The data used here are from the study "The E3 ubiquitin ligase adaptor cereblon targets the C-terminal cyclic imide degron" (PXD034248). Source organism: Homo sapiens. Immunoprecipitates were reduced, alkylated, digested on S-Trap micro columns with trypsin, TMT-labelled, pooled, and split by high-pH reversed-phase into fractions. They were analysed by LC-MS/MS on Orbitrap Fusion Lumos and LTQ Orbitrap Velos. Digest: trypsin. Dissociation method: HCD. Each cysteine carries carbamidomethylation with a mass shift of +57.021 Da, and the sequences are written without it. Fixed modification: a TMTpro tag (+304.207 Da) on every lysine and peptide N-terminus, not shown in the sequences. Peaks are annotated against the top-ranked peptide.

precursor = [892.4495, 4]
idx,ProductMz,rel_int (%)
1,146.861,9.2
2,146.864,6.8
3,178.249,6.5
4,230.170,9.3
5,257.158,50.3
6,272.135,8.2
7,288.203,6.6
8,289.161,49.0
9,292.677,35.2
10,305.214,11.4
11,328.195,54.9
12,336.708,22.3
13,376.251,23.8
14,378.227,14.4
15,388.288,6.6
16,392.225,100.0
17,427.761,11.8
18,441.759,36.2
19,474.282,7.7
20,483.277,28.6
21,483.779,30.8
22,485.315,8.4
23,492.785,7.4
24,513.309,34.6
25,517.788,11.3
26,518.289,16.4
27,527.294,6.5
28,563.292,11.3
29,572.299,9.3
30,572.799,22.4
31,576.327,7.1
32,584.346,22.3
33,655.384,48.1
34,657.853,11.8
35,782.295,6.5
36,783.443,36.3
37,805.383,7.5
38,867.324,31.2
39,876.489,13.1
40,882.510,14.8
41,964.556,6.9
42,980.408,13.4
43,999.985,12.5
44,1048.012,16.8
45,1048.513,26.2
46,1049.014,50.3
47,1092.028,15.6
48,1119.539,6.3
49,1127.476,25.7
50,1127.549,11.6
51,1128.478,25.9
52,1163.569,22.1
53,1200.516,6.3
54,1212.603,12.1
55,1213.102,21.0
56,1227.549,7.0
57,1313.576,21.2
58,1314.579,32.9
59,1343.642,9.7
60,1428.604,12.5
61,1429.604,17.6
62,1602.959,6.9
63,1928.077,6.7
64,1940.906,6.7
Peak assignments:
y2 289.161
y7 867.324
y8 980.408
y9 1127.476
y11 1313.576
y12 1428.604
y15^2+ 1048.012
b1 376.251
b2 513.309
b2^2+ 257.158
b3 584.346
b3^2+ 292.677
b4 655.384
b4^2+ 328.195
b5 783.443
b5^2+ 392.225
b6 882.510
b6^2+ 441.759
b8^2+ 572.299
y2-17 272.135
b7-18^2+ 483.277
b8-18^2+ 563.292
a2 485.315
tag ion 305.214
b7-18^2+ isotope 483.779
b8^2+ isotope 572.799
y15^2+ isotope 1048.513
y15^2+ 2nd isotope 1049.014
y9 isotope 1128.478
y11 isotope 1314.579
y12 isotope 1429.604
Proposed sequence: AHAAQVTCVAASPHKDSVFLSCSEDNR isolated at M+1
P(correct): 85%
Could also be: other, 15%
Modifications: only the fixed ones; Formula: C138[13C]14H243N41[15N]4O49S2; Calculated monoisotopic mass: 3564.7699 Da; Bond coverage: 14 of 26; Protein: Methylosome protein WDR77 (WDR77, Q9BQA1); Location: 165-191; Taxon: Homo sapiens; Residues the ladder does not order: T7-C8, V9-S12, P13-K15, S17-V18, S21-D25, N26-R27